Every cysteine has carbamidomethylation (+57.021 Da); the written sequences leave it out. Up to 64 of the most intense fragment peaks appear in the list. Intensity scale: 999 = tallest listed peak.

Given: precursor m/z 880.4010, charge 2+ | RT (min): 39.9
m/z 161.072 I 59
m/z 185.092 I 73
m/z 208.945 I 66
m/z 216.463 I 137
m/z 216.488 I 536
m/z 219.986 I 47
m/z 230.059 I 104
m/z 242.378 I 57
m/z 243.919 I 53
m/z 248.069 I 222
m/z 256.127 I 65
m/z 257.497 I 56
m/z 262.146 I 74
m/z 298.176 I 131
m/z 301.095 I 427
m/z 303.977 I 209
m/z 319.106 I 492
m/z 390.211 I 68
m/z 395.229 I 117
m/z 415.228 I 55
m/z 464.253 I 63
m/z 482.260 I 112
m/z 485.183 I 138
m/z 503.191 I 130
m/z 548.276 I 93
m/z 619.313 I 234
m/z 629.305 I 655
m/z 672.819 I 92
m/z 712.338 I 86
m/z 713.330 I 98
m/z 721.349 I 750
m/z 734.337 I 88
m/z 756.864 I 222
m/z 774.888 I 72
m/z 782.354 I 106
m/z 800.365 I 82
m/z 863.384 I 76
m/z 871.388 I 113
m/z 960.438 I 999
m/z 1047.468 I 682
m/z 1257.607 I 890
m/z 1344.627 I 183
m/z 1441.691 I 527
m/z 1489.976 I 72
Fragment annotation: 262.146 = y2, 390.211 = y4, 548.276 = y6, 619.313 = y7, 734.337 = y8, 863.384 = y9, 960.438 = y10, 1047.468 = y11, 1257.607 = y13, 629.305 = y13^2+, 1344.627 = y14, 672.819 = y14^2+, 1441.691 = y15, 721.349 = y15^2+, 756.864 = y16^2+, 248.069 = b2, 319.106 = b3, 503.191 = b5, 713.330 = b7, 800.365 = b8, 712.338 = y15-18^2+, 230.059 = b2-18, 301.095 = b3-18, 485.183 = b5-18, 782.354 = b8-18, 871.388 = p-18^2+, 185.092 = int(PS), 256.127 = int(SAP), 298.176 = int(SPL), 395.229 = int(PSPL), 482.260 = int(PSPLS)
Putative peptide: CSAPSPLSPEDAGTGASR
Confidence in the match: 99%
Mods: only the fixed ones; Calculated monoisotopic mass: 1758.7843 Da; Precursor error: +1.8 ppm; Explained intensity: 85%; Bond coverage: 12 of 17; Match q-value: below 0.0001; From protein: Protein phosphatase 1 regulatory subunit 18 (PPP1R18, A0AAF6DLE0); Position in protein: 392-409; Order not fixed by the main ion series: C1-S2, P6-L7, G13-T14, G15-A16, S17-R18

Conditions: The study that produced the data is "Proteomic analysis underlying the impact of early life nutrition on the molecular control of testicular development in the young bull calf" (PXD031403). This one is from Bos taurus. The digest was prepared with trypsin. Spectra were acquired by HCD fragmentation; the instrument was Q Exactive.